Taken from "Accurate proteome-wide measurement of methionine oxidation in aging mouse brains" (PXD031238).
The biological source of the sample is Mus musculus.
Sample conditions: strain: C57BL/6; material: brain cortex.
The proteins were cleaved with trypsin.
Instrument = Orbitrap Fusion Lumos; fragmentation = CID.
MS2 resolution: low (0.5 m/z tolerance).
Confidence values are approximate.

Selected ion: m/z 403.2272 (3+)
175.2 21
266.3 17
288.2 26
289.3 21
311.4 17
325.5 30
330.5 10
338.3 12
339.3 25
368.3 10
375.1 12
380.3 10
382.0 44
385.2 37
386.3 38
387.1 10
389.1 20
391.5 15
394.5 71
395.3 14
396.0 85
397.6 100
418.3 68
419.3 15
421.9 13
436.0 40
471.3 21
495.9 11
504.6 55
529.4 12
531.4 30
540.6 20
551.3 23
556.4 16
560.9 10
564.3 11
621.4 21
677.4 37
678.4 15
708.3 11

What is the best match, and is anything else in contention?
SLHPELLEAAK
Confidence: 99%

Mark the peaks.
mz,ion
397.6,prec-H2O^3
396.0,b(7)^2
418.3,y(4)
504.6,y(9)^2
436.0,y(8)^2
677.4,b(6)
531.4,y(5) or b(10)^2
339.3,b(6)^2
266.3,y(5)^2
419.3,y(4) iso1
678.4,b(6) iso1
338.3,b(3)
564.3,b(5)
560.9,y(10)^2

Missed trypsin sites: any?
The peptide contains none.